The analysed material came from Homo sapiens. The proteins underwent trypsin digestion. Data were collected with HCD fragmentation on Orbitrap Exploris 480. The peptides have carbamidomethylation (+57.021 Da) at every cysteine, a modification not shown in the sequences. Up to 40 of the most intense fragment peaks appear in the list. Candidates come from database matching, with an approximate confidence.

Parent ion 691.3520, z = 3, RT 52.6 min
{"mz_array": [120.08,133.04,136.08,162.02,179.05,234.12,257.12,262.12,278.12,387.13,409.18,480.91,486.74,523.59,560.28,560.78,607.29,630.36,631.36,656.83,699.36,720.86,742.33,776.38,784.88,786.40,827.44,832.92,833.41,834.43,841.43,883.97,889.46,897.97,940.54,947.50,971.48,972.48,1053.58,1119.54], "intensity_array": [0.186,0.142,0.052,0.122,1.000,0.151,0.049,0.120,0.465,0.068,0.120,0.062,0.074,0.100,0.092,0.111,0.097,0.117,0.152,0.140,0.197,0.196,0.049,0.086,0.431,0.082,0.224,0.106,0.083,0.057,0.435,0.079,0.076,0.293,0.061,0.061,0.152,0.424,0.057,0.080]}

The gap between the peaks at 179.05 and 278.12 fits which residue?
The gap comes to 99.07. The residue that fits is valine (V), residue mass 99.07.

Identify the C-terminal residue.
C (cysteine).

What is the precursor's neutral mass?
By the relation M = (m/z − 1.00728) × 3, M is 2071.034 Da.

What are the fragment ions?
ion	m/z
y1 +C	179.05
y2 +V	278.12
b6	699.36
b10^2	607.29
b11^2 +V	656.83
b12^2 +Q	720.86
b13^2 +Q	784.88
b14^2 +L	841.43
b15^2 +L	897.97
b16^2 +V	947.50
b13-NH3^2	776.38
b14-NH3^2	832.92
b15-NH3^2	889.46
QQ internal	257.12
PEC internal	387.13
immonium C(cam)	133.04

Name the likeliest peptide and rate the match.
1) RPACTLKPECVQQLLVC (prob. 0.99)

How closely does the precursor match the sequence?
The mass error is -1.7 ppm, as the calculated m/z is 691.3532.